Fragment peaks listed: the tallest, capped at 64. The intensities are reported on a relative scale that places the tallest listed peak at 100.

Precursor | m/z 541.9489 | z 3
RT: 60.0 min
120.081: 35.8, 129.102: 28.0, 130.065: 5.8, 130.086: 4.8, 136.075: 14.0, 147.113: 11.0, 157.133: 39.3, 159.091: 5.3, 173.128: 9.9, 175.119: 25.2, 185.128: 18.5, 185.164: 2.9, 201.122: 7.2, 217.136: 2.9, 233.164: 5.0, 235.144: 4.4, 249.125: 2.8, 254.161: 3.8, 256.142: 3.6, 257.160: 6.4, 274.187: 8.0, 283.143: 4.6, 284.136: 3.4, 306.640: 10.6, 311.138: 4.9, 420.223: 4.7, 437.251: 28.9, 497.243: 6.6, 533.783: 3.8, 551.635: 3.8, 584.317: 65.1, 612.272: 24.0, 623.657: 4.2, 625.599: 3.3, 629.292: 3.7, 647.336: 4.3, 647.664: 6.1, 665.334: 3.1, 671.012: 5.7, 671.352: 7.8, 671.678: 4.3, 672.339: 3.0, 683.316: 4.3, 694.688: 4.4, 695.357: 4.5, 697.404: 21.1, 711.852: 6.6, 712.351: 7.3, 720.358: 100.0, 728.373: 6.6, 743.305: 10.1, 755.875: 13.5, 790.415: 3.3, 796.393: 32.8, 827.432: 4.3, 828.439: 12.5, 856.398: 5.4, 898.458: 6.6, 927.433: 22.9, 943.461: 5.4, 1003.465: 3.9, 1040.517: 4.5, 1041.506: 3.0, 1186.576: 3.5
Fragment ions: 120.08 is imm(F), 136.08 is imm(Y), 157.13 is a2, 175.12 is y1, 185.13 is b2, 254.16 is int(PR), 257.16 is y2-NH3, 274.19 is y2, 283.14 is int(FY-CO), 311.14 is int(FY), 420.22 is y3-NH3, 437.25 is y3, 497.24 is int(PRQD), 584.32 is y4, 612.27 is int(PRQDD), 697.40 is y5, 720.36 is y11 2+, 755.88 is y12 2+, 796.39 is b7, 828.44 is y6, 927.43 is b8, 943.46 is y7, 1040.52 is b9
Shortlist: {"LAPRQDDMLFYVR": "high, 99%"}
Chemical formula: C73H114N20O20S; Monoisotopic mass: 1622.8239 Da; Matched intensity: 68%; Bond coverage: 9 of 12; Stretches of unproven order: P3-D6

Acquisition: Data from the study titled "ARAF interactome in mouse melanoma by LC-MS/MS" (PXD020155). The sample under study is from Mus musculus. Sample conditions: strain: NRAS-mutated mouse melanoma cells; material: cultured melanoma cells; medium: HAM F-12 with 10% fetal bovine serum; extract: anti-ARAF immunoprecipitation, on-bead tryptic digest. Protease: trypsin. Spectra were recorded on Q Exactive HF-X using HCD fragmentation.